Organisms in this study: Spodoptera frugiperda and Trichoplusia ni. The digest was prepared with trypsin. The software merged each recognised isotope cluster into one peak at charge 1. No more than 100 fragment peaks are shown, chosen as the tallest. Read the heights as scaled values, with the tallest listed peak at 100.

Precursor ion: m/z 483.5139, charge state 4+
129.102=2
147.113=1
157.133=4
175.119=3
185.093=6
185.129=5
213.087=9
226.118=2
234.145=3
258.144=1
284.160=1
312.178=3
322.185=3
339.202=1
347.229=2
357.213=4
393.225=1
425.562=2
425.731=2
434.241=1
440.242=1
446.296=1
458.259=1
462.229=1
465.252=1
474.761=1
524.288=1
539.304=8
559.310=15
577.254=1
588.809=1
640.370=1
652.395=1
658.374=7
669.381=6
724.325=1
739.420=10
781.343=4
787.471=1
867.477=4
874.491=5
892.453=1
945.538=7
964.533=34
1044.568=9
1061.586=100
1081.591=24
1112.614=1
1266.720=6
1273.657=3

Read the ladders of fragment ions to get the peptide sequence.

Precursor neutral mass is 1930.026 Da (m/z 483.5139, charge state 4+).

y ions in order from the C-terminus, measured from water plus a proton (19.018):
y1 175.119: +156.101 = R
y2 312.178: +137.059 = H
y4 539.304: +227.126 = maybe A + R, or L/I + N, or Q + V; order not shown
y5 652.395: +113.091 = L/I
y6 739.420: +87.025 = S
y7 867.477: +128.057 = Q
y8 964.533: +97.056 = P
y9 1061.586: +97.053 = P
y11 1273.657: +212.071 = maybe D + P; order not shown
Beyond the last y ion, up to the whole peptide (MH+): 657.38 = residues not identified by this step

b ladder as read from the N-terminus, with a proton (1.007) as the base:
b2 258.144: +257.137 = maybe E + K, or R + T; order not shown
b3 357.213: +99.069 = V
b4 458.259: +101.046 = T
b5 559.310: +101.051 = T
b6 658.374: +99.064 = V

Combined: {257.137}VTTV{212.071}PPQSL{227.126}HR. These steps give only the mass of each gap. Read L as L or I.

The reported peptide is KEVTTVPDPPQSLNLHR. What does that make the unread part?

KE accounts for the 257.137 gap (calc. 257.138).
PD accounts for the 212.071 gap (calc. 212.080).
NL accounts for the 227.126 gap (calc. 227.127).
Whole peptide: calculated 1930.027 Da, measured 1930.026.

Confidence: 99%
Fragment annotation: 175.119 [y1]; 312.178 [y2]; 539.304 [y4]; 652.395 [y5]; 739.420 [y6]; 867.477 [y7]; 434.241 [y7^2+]; 964.533 [y8]; 322.185 [y8^3+]; 1061.586 [y9]; 588.809 [y10^2+]; 1273.657 [y11]; 258.144 [b2]; 357.213 [b3]; 458.259 [b4]; 559.310 [b5]; 658.374 [b6]; 425.731 [y7-17^2+]; 1044.568 [y9-17]; 339.202 [b3-18]; 640.370 [b6-18]; 185.093 [internal PD-28]; 213.087 [internal PD]; 226.118 [internal PQ]